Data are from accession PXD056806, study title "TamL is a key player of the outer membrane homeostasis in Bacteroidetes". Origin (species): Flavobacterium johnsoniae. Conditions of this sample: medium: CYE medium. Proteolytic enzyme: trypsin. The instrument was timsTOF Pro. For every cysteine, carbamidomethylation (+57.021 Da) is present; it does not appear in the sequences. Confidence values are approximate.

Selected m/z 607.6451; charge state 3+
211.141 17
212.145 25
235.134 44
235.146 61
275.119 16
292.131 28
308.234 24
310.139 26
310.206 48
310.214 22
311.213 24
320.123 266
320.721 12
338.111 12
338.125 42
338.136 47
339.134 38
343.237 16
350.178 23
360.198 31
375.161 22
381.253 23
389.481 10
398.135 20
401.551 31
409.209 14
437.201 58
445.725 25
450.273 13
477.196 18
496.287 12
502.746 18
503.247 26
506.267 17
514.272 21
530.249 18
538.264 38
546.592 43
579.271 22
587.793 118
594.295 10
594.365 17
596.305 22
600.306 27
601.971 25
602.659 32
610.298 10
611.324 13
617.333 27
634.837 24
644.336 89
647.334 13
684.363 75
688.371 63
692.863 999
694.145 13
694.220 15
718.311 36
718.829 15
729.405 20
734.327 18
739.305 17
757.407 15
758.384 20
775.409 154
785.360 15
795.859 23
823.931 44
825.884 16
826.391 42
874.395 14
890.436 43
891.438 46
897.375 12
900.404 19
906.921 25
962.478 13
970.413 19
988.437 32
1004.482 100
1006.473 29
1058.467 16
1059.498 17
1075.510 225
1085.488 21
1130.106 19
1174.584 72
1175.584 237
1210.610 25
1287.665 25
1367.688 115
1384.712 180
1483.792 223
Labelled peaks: 617.333 [y5], 688.371 [y6 +A], 775.409 [y7 +S], 890.436 [y8 +D], 445.725 [y8++], 1004.482 [y9 +N], 502.746 [y9++], 1075.510 [y10 +A], 538.264 [y10++], 1174.584 [y11 +V], 587.793 [y11++], 1287.665 [y12 +L], 644.336 [y12++], 1384.712 [y13 +P], 692.863 [y13++], 1483.792 [y14 +V], 823.931 [y15++ +Y], 338.136 [b3 +SSY], 437.201 [b4 +V], 647.334 [b6 +PL], 600.306 [y5-NH3], 757.407 [y7-H2O], 758.384 [y7-NH3], 1058.467 [y10-NH3], 579.271 [y11-NH3++], 1367.688 [y13-NH3], 320.123 [b3-H2O], 310.139 [a3], 409.209 [a4], 601.971 [prec-NH3+++], 310.214 [int. VPL], 381.253 [int. PLVA], 891.438 [y8 isotope]
Candidate peptides:
#1 SSYVPLVANDSAENKAR	near certain, 99%
PTMs: none; Chemical formula: C77H125N23O28; Calculated monoisotopic mass: 1819.9064 Da; Bond coverage: 11 of 16; From protein: Chemotaxis protein MotB (SAMN05444388_11065, A0A1M5SNU0); Protein positions: 233-249; Stretches of unproven order: E13-R17